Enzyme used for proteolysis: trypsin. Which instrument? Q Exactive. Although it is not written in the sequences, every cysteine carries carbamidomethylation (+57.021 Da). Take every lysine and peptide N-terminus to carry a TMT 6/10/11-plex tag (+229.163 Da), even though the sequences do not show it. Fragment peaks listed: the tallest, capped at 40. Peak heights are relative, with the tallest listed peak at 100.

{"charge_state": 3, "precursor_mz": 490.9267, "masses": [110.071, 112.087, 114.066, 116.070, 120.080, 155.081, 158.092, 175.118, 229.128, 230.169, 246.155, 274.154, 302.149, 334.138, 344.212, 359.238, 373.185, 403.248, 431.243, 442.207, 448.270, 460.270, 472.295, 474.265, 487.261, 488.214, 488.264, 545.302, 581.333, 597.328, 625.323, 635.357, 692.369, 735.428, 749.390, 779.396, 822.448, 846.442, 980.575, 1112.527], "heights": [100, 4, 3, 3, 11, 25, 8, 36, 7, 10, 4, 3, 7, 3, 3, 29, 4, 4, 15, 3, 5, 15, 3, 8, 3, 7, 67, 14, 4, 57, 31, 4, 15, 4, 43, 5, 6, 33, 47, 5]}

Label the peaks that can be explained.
[(175.12, "y1"), (246.16, "y2"), (359.24, "y3"), (474.27, "y4"), (545.30, "y5"), (692.37, "y6"), (749.39, "y7"), (846.44, "y8"), (344.21, "b2"), (431.24, "b3"), (488.26, "b4"), (625.32, "b5"), (779.40, "b7"), (1112.53, "b10"), (158.09, "y1-NH3"), (229.13, "y2-NH3"), (403.25, "a3"), (460.27, "a4"), (597.33, "a5"), (155.08, "internal PG"), (302.15, "internal PGF"), (334.14, "internal FAD"), (373.19, "internal PGFA"), (488.21, "internal PGFAD"), (110.07, "immonium H"), (112.09, "immonium R-NH3"), (120.08, "immonium F"), (230.17, "cleaved tag")]

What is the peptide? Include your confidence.
GGSGHPGFADLAR [99%]